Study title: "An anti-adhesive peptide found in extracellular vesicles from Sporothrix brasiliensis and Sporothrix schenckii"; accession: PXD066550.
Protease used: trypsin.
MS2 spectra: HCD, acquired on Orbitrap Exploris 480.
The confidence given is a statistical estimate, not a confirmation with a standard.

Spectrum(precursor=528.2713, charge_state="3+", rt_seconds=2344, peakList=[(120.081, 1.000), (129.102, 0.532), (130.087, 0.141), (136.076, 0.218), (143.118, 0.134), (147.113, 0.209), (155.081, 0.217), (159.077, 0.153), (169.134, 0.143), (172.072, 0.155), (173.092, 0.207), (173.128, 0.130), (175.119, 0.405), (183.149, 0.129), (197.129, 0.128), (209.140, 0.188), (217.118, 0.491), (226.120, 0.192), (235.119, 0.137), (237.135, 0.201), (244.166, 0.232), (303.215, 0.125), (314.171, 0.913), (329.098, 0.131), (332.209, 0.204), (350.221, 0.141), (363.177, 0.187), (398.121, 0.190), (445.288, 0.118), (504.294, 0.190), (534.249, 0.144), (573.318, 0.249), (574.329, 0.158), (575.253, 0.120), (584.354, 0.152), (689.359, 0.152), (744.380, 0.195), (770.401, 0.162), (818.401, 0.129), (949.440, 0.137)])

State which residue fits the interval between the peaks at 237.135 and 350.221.
The gap is 113.086, which matches leucine or isoleucine (L/I), residue mass 113.084.

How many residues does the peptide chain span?
14 residues.

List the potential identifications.
HVLPGFNEDEAAKR
Confidence in the match: 0.99

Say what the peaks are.
120.081 -> immonium F | 175.119 -> y1 | 332.209 -> b3-H2O | 237.135 -> b2 | 504.294 -> b5 | 209.140 -> a2 | 574.329 -> y5 | 689.359 -> y6 | 350.221 -> b3 | 818.401 -> y7 | 303.215 -> y2 | 445.288 -> y4

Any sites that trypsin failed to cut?
Missed cleavage count: 1; located after K13.

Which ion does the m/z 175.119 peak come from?
Ion: y1. m/z: 175.119. Corresponds to the last residue (R), charge 1+.

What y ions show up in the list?
y1, y2, y4, y5, y6 and y7.

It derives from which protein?
t-SNARE affecting a late Golgi compartment protein 2 (tlg2, A0ABP0AYK0, Sporothrix eucalyptigena), residues 108 to 121; number of other genes with the same peptide: 1.